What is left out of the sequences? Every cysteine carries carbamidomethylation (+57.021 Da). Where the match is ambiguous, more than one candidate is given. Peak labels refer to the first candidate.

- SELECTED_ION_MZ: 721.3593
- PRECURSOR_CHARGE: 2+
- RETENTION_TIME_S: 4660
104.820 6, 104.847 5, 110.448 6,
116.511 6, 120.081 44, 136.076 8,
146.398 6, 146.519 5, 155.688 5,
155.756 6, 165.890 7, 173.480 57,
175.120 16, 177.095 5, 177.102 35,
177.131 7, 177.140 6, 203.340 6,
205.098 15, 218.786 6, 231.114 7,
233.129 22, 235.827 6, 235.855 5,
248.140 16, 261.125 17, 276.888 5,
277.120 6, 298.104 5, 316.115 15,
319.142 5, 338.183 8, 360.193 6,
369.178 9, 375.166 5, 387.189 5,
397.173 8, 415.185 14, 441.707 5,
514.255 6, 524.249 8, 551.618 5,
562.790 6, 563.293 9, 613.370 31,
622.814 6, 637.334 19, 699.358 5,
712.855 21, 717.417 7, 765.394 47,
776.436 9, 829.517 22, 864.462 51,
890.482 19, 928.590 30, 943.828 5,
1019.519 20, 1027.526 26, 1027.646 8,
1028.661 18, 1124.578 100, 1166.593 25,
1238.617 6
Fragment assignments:
m/z 175.12: y1 +R
m/z 613.37: y5
m/z 776.44: y6 +Y
m/z 890.48: y7 +N
m/z 1019.52: y8 +E
m/z 1166.59: y9 +F
m/z 248.14: a2
m/z 712.86: precursor-NH3(2+)
m/z 360.19: int(YPV)
m/z 375.17: int(NYP)
m/z 120.08: immonium F
m/z 136.08: immonium Y
Proposed peptide: QFFENYPVLER
Confidence in the match: 0.99
Alternative assignments: none close
PTMs: none
Chemical formula: C68H96N16O19
Monoisotopic mass: 1440.7038 Da
Error: +0.2 ppm
Share of listed intensity explained: 24%
Cleavages seen: 6 of 10
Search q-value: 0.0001
Protein match: UvrABC system protein A (uvrA, Q72AK5)
Residues the ladder does not order: Q1-F2, P7-E10
Likely co-fragmented peptide: GFNPYVQLGEYR [z=2] - b2 205.10, b3 319.14, y2 338.18, y4 524.25, y5 637.33, y6 765.39, y7 864.46, y8 1027.53, y9 1124.58, y10 1238.62

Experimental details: The sample was obtained from Nitratidesulfovibrio vulgaris str. Hildenborough. Cell pellets freeze-thaw lysed, deoxycholate, DTT/IAA, in-solution trypsin digestion, BSA spike, C18 ziptip desalting; nanoLC C18 120-min gradient, Orbitrap Fusion positive mode, CID MS2 in ion trap, label-free. Recorded for this sample: strain: Hildenborough DSM 644; material: whole cell pellet; treatment: no sulfamethoxazole; dose: 0 µM; medium: hydrogen, acetate, sulfate; time: day 31, late stationary phase; extract: tryptic digest of crude extract. The digesting enzyme was trypsin. Spectra were recorded on Orbitrap Fusion using HCD fragmentation.